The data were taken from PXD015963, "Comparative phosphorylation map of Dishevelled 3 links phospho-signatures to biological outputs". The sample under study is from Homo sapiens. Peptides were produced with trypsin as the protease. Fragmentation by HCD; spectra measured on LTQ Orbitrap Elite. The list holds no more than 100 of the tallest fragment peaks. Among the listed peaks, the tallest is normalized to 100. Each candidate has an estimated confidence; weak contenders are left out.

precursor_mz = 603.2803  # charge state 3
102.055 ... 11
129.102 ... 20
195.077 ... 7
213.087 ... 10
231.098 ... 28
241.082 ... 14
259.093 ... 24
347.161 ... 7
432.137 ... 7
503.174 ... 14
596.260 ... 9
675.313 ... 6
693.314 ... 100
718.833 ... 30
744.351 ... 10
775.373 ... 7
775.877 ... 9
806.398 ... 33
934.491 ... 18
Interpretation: EEISDDNAKLPCFNGR
Confidence in the match: highly likely, 90%
Formula: C75H118N22O28S
Mass error: -0.9 ppm
Intensity explained: 83%
Bonds covered: 7 of 15
Protein match: Segment polarity protein dishevelled homolog DVL-3 (DVL3, Q92997)
Organism: Homo sapiens
Stretches of unproven order: D5-A8, C12-R16
Ions assigned:
m/z 102.055: a1
m/z 231.098: a2
m/z 241.082: b2-H2O
m/z 259.093: b2
m/z 347.161: y6²⁺
m/z 432.137: int SDDN
m/z 596.260: y5
m/z 675.313: y12²⁺
m/z 693.314: y6
m/z 718.833: y13²⁺
m/z 775.373: y14²⁺
m/z 775.877: y14²⁺+i
m/z 806.398: y7
m/z 934.491: y8